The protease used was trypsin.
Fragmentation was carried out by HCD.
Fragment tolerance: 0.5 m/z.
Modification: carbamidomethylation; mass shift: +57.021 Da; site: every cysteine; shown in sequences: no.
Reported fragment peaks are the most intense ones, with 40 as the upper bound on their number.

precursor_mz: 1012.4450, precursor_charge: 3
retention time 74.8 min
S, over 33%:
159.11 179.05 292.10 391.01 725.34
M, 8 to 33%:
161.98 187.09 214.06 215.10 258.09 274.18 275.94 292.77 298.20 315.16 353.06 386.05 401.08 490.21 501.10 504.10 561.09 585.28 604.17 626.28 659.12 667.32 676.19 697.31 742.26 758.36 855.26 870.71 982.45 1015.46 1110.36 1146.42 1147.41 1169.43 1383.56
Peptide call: DVWKPVPCQICVCDNGNVLCDDVIC
Assignment confidence: fairly confident
Precursor error: +0.5 ppm
Backbone bonds with an ion: 11 of 24
Precursor neutral mass: 3034.313 Da
Peptide ends: one end was not made by the enzyme
Peak assignments: {"y1": 179.05, "b6": 725.34, "y3": 391.01, "y2": 292.10, "immonium W": 159.11, "b8": 982.45, "b3": 401.08, "y2-H2O": 274.18, "b11": 1383.56, "b2": 215.10, "b12^2+": 742.26, "b5": 626.28, "y10-NH3": 1147.41, "a2": 187.09, "b9": 1110.36, "y10-H2O": 1146.42}